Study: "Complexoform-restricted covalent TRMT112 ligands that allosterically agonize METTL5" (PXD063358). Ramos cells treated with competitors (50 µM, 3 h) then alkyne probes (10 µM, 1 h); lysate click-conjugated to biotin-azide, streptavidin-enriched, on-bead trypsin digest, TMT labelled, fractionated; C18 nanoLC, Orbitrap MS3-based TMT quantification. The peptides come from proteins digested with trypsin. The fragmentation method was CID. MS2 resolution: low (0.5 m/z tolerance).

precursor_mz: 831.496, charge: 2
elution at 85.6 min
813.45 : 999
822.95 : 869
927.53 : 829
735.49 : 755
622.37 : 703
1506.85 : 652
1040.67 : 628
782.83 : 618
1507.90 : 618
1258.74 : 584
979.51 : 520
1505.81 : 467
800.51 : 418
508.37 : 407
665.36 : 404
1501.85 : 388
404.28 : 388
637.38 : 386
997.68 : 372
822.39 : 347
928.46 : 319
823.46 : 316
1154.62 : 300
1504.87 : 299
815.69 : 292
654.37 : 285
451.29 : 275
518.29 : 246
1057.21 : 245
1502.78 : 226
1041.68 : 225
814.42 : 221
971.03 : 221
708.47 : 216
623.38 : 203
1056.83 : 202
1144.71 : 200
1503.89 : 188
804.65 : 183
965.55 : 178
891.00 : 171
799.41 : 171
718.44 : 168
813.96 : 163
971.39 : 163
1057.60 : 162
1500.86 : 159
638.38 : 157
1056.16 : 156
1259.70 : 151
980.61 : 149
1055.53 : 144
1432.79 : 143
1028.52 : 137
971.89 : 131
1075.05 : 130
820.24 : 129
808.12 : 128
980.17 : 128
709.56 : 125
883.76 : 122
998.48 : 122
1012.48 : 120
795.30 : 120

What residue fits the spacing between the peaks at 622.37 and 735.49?
Taking the difference yields 113.12, in agreement with leucine or isoleucine (L/I), residue mass 113.08.

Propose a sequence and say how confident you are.
[TMTpro]-VNFYVINGK[TMTpro]
Match confidence: 99%
Alternatives: none found

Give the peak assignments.
404.28	b1
451.29	y1
508.37	y2
518.29	b2
622.37	y3
623.38	y3+i
637.38	a3
665.36	b3
718.44	y4-NH3
735.49	y4
822.39	precursor-H2O^2
927.53	b5
928.46	b5+i
997.68	y6
998.48	y6+i
1040.67	b6
1041.68	b6+i
1144.71	y7
1154.62	b7
1258.74	y8
1259.70	y8+i

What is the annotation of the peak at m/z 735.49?
m/z 735.49, ion y4, the last 4 residues (INGK), charge 1+.

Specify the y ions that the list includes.
y1, y2, y3, y4, y6, y7 and y8.